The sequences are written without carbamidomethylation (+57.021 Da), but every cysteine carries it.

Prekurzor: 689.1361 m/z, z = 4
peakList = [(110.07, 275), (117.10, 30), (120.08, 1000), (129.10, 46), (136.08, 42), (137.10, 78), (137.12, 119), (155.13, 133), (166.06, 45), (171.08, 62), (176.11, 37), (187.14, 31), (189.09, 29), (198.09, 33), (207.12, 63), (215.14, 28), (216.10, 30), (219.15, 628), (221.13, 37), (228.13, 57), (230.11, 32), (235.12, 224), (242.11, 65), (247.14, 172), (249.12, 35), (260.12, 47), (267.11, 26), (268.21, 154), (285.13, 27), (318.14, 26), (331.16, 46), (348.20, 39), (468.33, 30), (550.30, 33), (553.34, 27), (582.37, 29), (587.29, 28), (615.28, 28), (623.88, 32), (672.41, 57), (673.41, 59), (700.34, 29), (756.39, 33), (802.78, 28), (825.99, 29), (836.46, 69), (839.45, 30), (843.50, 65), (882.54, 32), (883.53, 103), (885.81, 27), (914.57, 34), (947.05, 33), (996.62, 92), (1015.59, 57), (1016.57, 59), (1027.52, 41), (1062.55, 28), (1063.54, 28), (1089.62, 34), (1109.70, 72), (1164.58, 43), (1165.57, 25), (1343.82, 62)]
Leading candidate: VFTSAAFHELGLHPHLISTINTVLK[Label:13C(6)15N(2)]
Certainty: 99%
PTMs: a heavy SILAC label on K25
Chemical formula: C122[13C]6H201N31[15N]2O34
Calculated monoisotopic mass: 2752.5156 Da
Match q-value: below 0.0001
Source protein: ATP-dependent DNA helicase DDX31 (DDX31, Q9H8H2)
Taxon: Homo sapiens
Fragment annotation: {"H immonium": 110.07, "F immonium": 120.08, "y1-H2O": 137.12, "y1": 155.13, "int. TS-H2O": 171.08, "int. TI-CO": 187.14, "int. TS": 189.09, "int. NT-H2O": 198.09, "int. HP-CO": 207.12, "int. TI": 215.14, "int. NT": 216.10, "a2": 219.15, "int. FT-CO": 221.13, "int. IN": 228.13, "int. SAA": 230.11, "int. HP": 235.12, "int. TSA-H2O": 242.11, "b2": 247.14, "int. FT": 249.12, "int. TSA": 260.12, "int. HE": 267.11, "y2": 268.21, "int. FH": 285.13, "int. TSAA": 331.16, "y4": 468.33, "y5": 582.37, "y11++": 623.88, "y12++": 672.41, "y22+++": 802.78, "y15++": 825.99, "y23+++": 836.46, "y16++": 882.54, "y8": 883.53, "y17++": 947.05, "y9": 996.62, "y18++": 1015.59, "y10": 1109.70, "y12": 1343.82}

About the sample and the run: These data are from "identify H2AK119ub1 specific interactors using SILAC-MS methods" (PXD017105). The sample originates from Homo sapiens. Sample conditions: strain: HEK293T; material: nuclear extract pull-down; extract: mononucleosome pull-down, in-gel digest; bait: H2AK119ub1 mononucleosome and unmodified H2A mononucleosome mixed. Protease: trypsin. Tandem mass spectra were obtained on Q Exactive by means of HCD fragmentation.